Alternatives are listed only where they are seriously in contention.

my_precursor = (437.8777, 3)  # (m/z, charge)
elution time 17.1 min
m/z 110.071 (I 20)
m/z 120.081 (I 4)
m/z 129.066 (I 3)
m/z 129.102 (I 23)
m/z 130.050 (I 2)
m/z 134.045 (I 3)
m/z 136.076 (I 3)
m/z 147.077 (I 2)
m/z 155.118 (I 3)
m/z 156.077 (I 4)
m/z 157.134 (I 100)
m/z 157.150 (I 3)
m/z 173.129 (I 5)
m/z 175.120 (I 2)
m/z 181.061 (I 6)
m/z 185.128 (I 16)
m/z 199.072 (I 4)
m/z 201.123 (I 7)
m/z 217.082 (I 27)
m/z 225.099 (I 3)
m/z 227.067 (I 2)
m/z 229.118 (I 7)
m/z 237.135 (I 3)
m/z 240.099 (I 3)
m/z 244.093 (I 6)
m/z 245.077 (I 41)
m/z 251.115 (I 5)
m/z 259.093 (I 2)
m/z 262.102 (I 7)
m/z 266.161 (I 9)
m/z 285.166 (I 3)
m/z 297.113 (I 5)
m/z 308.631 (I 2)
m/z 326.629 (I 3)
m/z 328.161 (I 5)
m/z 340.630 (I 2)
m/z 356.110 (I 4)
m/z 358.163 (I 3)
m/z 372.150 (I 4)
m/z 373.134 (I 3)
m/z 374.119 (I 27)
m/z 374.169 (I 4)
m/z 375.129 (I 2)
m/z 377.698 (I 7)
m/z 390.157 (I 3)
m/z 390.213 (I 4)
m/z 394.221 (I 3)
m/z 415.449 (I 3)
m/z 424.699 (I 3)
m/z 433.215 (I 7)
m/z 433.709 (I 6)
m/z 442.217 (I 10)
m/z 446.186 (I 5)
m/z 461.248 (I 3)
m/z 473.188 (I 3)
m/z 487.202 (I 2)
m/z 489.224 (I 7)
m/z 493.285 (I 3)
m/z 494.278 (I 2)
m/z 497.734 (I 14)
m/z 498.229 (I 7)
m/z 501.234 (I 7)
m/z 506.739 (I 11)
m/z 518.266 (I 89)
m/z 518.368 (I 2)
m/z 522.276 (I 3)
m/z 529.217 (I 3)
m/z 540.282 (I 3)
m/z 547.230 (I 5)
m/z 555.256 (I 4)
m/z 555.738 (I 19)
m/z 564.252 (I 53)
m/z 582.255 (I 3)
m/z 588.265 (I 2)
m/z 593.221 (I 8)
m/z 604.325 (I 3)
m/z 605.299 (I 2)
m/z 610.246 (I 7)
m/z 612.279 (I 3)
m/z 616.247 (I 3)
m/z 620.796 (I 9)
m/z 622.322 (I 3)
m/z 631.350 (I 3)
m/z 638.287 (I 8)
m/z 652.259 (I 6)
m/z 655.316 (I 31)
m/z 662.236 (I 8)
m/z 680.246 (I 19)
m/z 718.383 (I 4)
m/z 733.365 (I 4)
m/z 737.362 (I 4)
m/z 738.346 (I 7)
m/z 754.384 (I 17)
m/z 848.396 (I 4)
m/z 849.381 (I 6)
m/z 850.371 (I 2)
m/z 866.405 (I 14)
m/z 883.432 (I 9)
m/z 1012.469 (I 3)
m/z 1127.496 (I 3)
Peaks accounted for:
134.045: y1 +D
262.102: y2 +Q
655.316: y5 +HKQ
328.161: y5^2+
754.384: y6 +V
377.698: y6^2+
883.432: y7 +E
442.217: y7^2+
1012.469: y8 +E
506.739: y8^2+
1127.496: y9 +D
564.252: y9^2+
620.796: y10^2+ +L
185.128: b2 +AL
244.093: y2-18
245.077: y2-17
372.150: y3-18
373.134: y3-17
501.234: y4-17
251.115: y4-17^2+
638.287: y5-17
737.362: y6-17
866.405: y7-17
433.215: y7-18^2+
433.709: y7-17^2+
497.734: y8-18^2+
498.229: y8-17^2+
555.738: y9-17^2+
612.279: y10-17^2+
157.134: a2
201.123: int. LD-28
229.118: int. LD
237.135: int. VH
259.093: int. EE
266.161: int. HK
356.110: int. DEE-18
358.163: int. LDE
374.119: int. DEE
394.221: int. HKQ
473.188: int. DEEV
487.202: int. LDEE
493.285: int. VHKQ
522.276: int. HKQQ
110.071: imm H
Interpretation: ALDEEVHKQQD
Confidence in the match: 99%
Mods: none; Precursor error: +0.8 ppm; Backbone bonds with an ion: 8 of 10; Protein: Glutamine--fructose-6-phosphate aminotransferase [isomerizing] 1 (GFPT1, Q06210); Residues: 68-78; Species: Homo sapiens; Measured neutral mass: 1310.611 Da

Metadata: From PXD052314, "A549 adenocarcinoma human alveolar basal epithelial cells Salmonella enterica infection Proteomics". Species in the dataset: Escherichia coli and Homo sapiens. Enzyme field: none; sample not digested. The mass spectrometer used was Orbitrap Exploris 480, with HCD as the fragmentation method.